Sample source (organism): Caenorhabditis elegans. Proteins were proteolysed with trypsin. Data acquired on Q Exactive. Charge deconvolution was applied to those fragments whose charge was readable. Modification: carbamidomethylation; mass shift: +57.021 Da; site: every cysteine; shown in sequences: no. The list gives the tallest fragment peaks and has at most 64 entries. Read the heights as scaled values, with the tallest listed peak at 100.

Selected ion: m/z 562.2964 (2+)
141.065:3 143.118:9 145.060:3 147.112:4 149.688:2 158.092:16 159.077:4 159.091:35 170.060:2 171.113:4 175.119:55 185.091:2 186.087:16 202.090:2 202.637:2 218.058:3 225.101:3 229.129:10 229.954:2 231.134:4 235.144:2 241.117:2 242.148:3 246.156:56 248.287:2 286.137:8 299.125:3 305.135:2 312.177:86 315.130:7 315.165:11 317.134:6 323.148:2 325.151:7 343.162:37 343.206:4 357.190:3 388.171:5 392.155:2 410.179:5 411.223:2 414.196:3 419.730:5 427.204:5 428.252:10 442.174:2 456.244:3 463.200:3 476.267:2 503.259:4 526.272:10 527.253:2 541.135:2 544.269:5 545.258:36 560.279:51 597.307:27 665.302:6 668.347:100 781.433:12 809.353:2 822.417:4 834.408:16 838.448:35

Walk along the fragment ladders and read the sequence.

The precursor is at m/z 562.2964, its charge is 2+, and its neutral mass is 1122.578 Da.

Beginning at water plus a proton (19.018), read the y ions from the C-terminus:
y1 175.119: +156.101 = R
y2 312.177: +137.058 = H
y3 427.204: +115.027 = D
y4 526.272: +99.068 = V
y5 597.307: +71.035 = A
y6 668.347: +71.040 = A
y7 781.433: +113.086 = L/I
y8 838.448: +57.015 = G
Delta mass, final y ion to intact peptide (MH+): 285.14 = a mass that would fit E + R, or V + W

b series, read from the N-terminus, starting from a proton (1.007):
b 286.137: +285.130 = a mass that would fit E + R, or V + W
b 343.162: +57.025 = G
b 456.244: +113.082 = L/I

These singly charged ions give only part of the sequence: <285.130>GLAAVDHR. Leu and Ile weigh the same, so both are written L.

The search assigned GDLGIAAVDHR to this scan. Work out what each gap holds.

Gap 285.130 -> GDL (285.132)
Peptide mass: 1122.578 Da (calculated).

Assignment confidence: almost certain
Labelled peaks:
* 143.118 = int. LG-CO
* 145.060 = a2
* 158.092 = y1-NH3
* 171.113 = int. LG
* 175.119 = y1
* 242.148 = int. GIA
* 286.137 = b3
* 312.177 = y2
* 315.165 = a4
* 325.151 = b4-H2O
* 343.162 = b4
* 410.179 = y3-NH3
* 419.730 = y8++
* 427.204 = y3
* 428.252 = a5
* 456.244 = b5
* 476.267 = y9++
* 526.272 = y4
* 597.307 = y5
* 668.347 = y6
* 781.433 = y7
* 838.448 = y8